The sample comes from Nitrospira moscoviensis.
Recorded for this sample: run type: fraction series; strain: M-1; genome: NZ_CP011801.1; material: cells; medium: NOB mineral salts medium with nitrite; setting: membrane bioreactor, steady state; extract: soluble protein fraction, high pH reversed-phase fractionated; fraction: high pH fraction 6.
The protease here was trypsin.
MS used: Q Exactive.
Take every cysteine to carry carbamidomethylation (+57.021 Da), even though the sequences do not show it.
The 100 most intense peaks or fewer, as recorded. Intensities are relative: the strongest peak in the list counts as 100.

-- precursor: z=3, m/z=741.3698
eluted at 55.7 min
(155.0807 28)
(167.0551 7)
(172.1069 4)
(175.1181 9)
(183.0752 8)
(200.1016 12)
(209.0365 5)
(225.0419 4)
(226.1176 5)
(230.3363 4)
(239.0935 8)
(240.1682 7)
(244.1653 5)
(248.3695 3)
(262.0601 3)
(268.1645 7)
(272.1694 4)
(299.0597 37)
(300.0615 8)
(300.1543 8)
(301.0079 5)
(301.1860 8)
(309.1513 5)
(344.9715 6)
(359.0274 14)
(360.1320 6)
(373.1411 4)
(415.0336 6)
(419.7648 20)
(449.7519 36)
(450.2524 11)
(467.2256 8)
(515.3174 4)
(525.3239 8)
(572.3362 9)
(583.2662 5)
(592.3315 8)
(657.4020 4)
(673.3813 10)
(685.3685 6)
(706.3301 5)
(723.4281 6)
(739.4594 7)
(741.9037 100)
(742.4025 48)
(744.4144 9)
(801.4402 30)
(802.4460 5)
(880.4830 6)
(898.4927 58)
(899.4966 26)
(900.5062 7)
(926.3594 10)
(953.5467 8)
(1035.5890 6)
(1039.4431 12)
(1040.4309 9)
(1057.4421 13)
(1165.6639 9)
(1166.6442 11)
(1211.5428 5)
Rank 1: AQCVSCHTIPGIPGATGTIGPK 0.99
Mods: only the fixed ones; Precursor mass error: -4.9 ppm; Share of listed intensity explained: 47%; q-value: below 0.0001; Source protein: Putative dihem cytochrome c (NITMOv2_3642, A0A0K2GGR8); Protein positions: 336-357; Neutral mass: 2221.088 Da; Order not shown by the fragments: A1-Q2, V4-I9, P10-G11, T18-I19, P21-K22
Fragment assignments:
| m/z | ion |
|---|---|
| 155.0807 | int. PG |
| 172.1069 | a2 |
| 183.0752 | b2-NH3 |
| 200.1016 | b2 |
| 226.1176 | int. PGA |
| 244.1653 | y2 |
| 268.1645 | int. IPG |
| 301.1860 | y3 |
| 360.1320 | b3 |
| 449.7519 | y10^2 |
| 450.2524 | y10^2 isotope |
| 515.3174 | y5 |
| 572.3362 | y6 |
| 673.3813 | y7 |
| 744.4144 | y8 |
| 801.4402 | y9 |
| 802.4460 | y9 isotope |
| 880.4830 | y10-H2O |
| 898.4927 | y10 |
| 899.4966 | y10 isotope |
| 900.5062 | y10 2nd isotope |
| 926.3594 | b8-H2O |
| 1039.4431 | b9-H2O |
| 1040.4309 | b9-NH3 |
| 1057.4421 | b9 |
| 1165.6639 | y13 |
| 1211.5428 | b11 |